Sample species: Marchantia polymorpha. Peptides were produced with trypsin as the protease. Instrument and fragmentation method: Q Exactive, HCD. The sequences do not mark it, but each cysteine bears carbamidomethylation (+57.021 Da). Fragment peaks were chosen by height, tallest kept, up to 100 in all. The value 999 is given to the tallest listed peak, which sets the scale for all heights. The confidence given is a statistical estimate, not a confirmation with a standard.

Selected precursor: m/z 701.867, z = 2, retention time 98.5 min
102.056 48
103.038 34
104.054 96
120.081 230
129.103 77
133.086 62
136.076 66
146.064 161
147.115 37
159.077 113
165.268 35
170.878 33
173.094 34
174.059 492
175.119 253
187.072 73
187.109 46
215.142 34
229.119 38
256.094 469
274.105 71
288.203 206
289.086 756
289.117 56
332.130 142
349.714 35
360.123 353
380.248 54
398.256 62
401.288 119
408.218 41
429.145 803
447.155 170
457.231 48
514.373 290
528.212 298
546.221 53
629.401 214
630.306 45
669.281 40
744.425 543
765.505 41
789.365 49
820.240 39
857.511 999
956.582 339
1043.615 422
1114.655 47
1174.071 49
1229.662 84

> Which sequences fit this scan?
{"(+42.01)-MDASVLDDIILR": "99%"}

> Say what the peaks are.
857.511: y_7
429.145: b_4-H2O
289.086: b_2
744.425: y_6
174.059: b_1
256.094: DAS-H2O internal
1043.615: y_9
360.123: b_3
956.582: y_8
528.212: b_5-H2O
514.373: y_4
175.119: y_1
629.401: y_5
288.203: y_2
447.155: b_4
146.064: a_1
332.130: a_3
401.288: y_3
159.077: AS internal
104.054: immonium M
1229.662: y_11
187.072: DA internal
274.105: DAS internal
546.221: b_5
457.231: LDDI internal
1114.655: y_10
187.109: SV internal
229.119: LD internal

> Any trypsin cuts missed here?
No.

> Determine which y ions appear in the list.
y1, y2, y3, y4, y5, y6, y7, y8, y9, y10 and y11.

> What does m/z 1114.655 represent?
The ion y_10 gives the peak at m/z 1114.655; it corresponds to the last 10 residues (ASVLDDIILR), charge 1+.

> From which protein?
Serine/threonine-protein phosphatase (AXG93_1162s1040, A0A176WQ31), residues 1 to 12 (shared; other genes: 1).